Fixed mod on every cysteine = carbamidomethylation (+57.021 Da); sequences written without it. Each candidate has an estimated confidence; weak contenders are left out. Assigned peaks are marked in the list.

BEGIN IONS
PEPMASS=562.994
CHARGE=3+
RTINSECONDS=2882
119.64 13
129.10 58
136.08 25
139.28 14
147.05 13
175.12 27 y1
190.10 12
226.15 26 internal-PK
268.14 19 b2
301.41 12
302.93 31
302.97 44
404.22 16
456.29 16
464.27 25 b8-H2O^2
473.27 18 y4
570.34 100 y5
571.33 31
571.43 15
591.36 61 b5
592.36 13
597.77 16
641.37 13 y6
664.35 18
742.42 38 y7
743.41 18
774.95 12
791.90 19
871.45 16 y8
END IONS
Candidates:
#1 (pyro)-QRPLLPKETAPAVQR: 0.99
Modified residues: cyclisation to pyroglutamate on the N-terminus
Formula: C75H127N23O21
Monoisotopic mass: 1685.9577 Da
From protein: MYND-type zinc finger-containing chromatin reader ZMYND8 (ZMYND8, Q9ULU4)
Residues: 802-816
Taxon: Homo sapiens
Observed mass: 1685.960 Da

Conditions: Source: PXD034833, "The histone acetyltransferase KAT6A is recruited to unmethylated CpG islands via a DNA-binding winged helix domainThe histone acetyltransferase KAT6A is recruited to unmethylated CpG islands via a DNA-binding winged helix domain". Organism(s): Homo sapiens. Affinity purification–mass spectrometry to identify interaction partners of the histone acetyltransferase KAT6A. FLAG-HA-tagged wild-type KAT6A, a winged helix WH1 KQ-AA DNA-binding mutant and a FLAG-HA-GFP control were stably expressed in HEK293 cells and immunoprecipitated, in biological triplicates. Recorded for this sample: strain: HEK293; material: cells; extract: FLAG immunoprecipitation. Cleavage enzyme: trypsin. Spectra were acquired by HCD fragmentation; the instrument was Q Exactive HF.